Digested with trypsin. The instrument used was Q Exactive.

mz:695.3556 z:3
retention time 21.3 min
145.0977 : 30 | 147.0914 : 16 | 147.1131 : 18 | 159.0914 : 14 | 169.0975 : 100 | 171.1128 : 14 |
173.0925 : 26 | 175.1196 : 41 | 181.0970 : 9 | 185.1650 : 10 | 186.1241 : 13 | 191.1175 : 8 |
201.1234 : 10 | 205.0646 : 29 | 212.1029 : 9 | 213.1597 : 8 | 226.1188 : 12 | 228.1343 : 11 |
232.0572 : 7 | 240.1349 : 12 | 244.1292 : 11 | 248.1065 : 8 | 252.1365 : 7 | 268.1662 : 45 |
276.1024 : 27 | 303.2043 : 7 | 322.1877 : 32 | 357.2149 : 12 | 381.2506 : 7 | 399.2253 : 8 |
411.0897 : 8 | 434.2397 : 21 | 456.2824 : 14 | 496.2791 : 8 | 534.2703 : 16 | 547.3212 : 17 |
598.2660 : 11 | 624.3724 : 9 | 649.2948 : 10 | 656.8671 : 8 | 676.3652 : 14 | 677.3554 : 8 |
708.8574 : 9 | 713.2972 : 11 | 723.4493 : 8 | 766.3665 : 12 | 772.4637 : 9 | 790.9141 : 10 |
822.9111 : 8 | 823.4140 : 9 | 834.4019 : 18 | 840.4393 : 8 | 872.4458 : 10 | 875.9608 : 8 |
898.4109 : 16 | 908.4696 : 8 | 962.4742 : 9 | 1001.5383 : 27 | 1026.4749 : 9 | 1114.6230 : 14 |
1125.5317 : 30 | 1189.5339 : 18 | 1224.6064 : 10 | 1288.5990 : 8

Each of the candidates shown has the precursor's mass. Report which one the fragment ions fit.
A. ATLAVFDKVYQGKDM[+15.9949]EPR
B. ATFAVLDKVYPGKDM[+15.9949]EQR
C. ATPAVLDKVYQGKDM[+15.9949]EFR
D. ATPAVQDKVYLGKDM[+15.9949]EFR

The answer is C, ATPAVLDKVYQGKDM[+15.9949]EFR.

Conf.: 99%
Fragment annotation:
y1 +R 175.1196
y2 +F 322.1877
y3++ +E 226.1188
y4 +M[+15.9949] 598.2660
y5 +D 713.2972
y7 +GK 898.4109
y8 +Q 1026.4749
y9 +Y 1189.5339
y10 +V 1288.5990
y11++ +K 708.8574
y12++ +D 766.3665
y13++ +L 822.9111
y14++ +V 872.4458
b2 +AT 173.0925
y4-CH4SO 534.2703
y5-CH4SO 649.2948
y8-CH4SO 962.4742
y9-CH4SO 1125.5317
y10-CH4SO 1224.6064
y13-CH4SO++ 790.9141
y14-CH4SO++ 840.4393
b3-H2O 252.1365
a2 145.0977
internal-PAV 268.1662
internal-LDK 357.2149
internal-PAVL 381.2506
internal-AVLD 399.2253
internal-VLDK 456.2824
internal-PAVLD 496.2791
internal-PAVLDK 624.3724
y13++ isotope 823.4140